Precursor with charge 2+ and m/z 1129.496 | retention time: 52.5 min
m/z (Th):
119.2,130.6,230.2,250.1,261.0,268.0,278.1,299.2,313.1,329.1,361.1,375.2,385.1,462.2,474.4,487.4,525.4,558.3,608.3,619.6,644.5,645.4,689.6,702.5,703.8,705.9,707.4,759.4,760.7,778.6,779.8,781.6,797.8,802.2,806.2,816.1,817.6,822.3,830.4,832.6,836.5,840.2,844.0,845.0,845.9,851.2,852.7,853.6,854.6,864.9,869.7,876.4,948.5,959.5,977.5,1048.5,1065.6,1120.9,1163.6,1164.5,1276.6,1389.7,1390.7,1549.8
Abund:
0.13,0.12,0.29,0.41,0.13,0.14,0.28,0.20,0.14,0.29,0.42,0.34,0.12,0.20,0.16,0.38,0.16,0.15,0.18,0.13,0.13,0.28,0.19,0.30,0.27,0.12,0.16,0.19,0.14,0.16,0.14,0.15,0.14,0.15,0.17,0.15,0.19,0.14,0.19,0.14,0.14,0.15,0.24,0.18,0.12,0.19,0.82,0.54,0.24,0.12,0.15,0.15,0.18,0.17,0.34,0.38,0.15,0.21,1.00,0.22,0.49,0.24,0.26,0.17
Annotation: 329.1 = y3 | 487.4 = y5 | 558.3 = y6 | 1048.5 = y11 | 1163.6 = y12 | 1276.6 = y13 | 1389.7 = y14 | 1549.8 = y15 | 876.4 = y17^2+ | 278.1 = b2 | 608.3 = b5 | 261.0 = b2-NH3 | 361.1 = b3-H2O | 250.1 = a2 | 1120.9 = prec-H2O^2+ | 1164.5 = y12 isotope
Suggested sequence: NYTQTTC[+57.0215]LIDSC[+57.0215]DGAAGTGPR (confidence 99%)
PTMs: carbamidomethylation on C7 and carbamidomethylation on C12
Formula: C90H144N28O36S2
Matched intensity: 35%
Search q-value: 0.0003
Source protein: Outer membrane protein beta-barrel domain-containing protein (TK0001_0351, A0A2N9AHY4)
Protein's organism: Methylorubrum extorquens
Precursor neutral mass: 2256.977 Da

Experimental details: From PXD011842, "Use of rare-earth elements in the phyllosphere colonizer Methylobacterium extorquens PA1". Sample source (organism): Methylorubrum extorquens PA1. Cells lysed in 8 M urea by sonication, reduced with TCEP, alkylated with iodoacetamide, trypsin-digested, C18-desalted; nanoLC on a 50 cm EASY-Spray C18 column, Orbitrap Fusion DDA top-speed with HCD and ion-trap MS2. Experimental condition: strain: PA1; material: bacterial cells. Digestion protease: trypsin. Instrument = Orbitrap Fusion; fragmentation = HCD. Fragment masses are of low resolution, good to about 0.5 m/z.